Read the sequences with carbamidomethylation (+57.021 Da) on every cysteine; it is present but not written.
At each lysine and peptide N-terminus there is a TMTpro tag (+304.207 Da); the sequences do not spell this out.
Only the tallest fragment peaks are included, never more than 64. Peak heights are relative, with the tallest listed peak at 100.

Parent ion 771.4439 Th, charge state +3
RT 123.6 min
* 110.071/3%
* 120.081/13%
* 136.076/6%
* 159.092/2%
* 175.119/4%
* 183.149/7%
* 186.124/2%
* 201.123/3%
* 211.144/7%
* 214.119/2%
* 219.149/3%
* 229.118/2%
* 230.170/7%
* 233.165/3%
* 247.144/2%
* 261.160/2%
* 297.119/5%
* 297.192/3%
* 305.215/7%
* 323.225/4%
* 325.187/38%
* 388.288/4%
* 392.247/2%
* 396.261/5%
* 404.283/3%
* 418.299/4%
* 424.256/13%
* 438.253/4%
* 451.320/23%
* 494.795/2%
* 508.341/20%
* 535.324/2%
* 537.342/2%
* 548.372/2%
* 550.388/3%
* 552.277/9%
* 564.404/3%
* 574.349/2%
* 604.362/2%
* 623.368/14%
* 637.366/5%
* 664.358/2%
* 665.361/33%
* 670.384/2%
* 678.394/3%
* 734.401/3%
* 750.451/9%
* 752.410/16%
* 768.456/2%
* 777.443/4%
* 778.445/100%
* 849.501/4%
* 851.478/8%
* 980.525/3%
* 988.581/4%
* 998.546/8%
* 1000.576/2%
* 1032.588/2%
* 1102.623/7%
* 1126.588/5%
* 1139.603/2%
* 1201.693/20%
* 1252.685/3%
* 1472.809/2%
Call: SCLIPLNVLFVEDGK
Certainty: 0.99
Not ruled out: nothing close
Modifications: only the fixed ones
Chemical formula: C93[13C]14H176N20[15N]4O29S
Monoisotopic mass: 2311.3107 Da
Error: -0.4 ppm
Bond coverage: 13 of 14
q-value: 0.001
Protein match: AP-2 complex subunit beta (Ap2b1, Q9DBG3)
Measured neutral mass: 2311.310 Da
Termini: one end was not made by the enzyme
Order not fixed by the main ion series: P5-L6
Assigned peaks:
* 110.071/3% <?>
* 120.081/13% <F immonium>
* 136.076/6% <?>
* 159.092/2% <?>
* 175.119/4% <?>
* 183.149/7% <IP-CO internal>
* 186.124/2% <NV-CO internal>
* 201.123/3% <VE-CO internal>
* 211.144/7% <IP internal>
* 214.119/2% <NV internal>
* 219.149/3% <FV-CO internal>
* 229.118/2% <VE internal>
* 230.170/7% <?>
* 233.165/3% <LF-CO internal>
* 247.144/2% <FV internal>
* 261.160/2% <LF internal>
* 297.119/5% <?>
* 297.192/3% <?>
* 305.215/7% <cleaved tag>
* 323.225/4% <?>
* 325.187/38% <PLN internal>
* 388.288/4% <?>
* 392.247/2% <b1+>
* 396.261/5% <?>
* 404.283/3% <?>
* 418.299/4% <?>
* 424.256/13% <PLNV internal>
* 438.253/4% <?>
* 451.320/23% <y1+>
* 494.795/2% <?>
* 508.341/20% <y2+>
* 535.324/2% <?>
* 537.342/2% <PLNVL internal>
* 548.372/2% <?>
* 550.388/3% <?>
* 552.277/9% <b2+>
* 564.404/3% <?>
* 574.349/2% <?>
* 604.362/2% <?>
* 623.368/14% <y3+>
* 637.366/5% <a3+>
* 664.358/2% <?>
* 665.361/33% <b3+>
* 670.384/2% <?>
* 678.394/3% <?>
* 734.401/3% <y4-H2O+>
* 750.451/9% <a4+>
* 752.410/16% <y4+>
* 768.456/2% <?>
* 777.443/4% <?>
* 778.445/100% <b4+>
* 849.501/4% <?>
* 851.478/8% <y5+>
* 980.525/3% <?>
* 988.581/4% <b6+>
* 998.546/8% <y6+>
* 1000.576/2% <?>
* 1032.588/2% <?>
* 1102.623/7% <b7+>
* 1126.588/5% <?>
* 1139.603/2% <?>
* 1201.693/20% <b8+>
* 1252.685/3% <?>
* 1472.809/2% <?>

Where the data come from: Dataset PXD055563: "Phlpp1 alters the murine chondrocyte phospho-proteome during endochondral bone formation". Derived from Mus musculus. Conditions of this sample: material: chondrocytes; extract: total protein (unenriched); fraction: 07. For digestion, trypsin was used. Instrument | Orbitrap Fusion Lumos.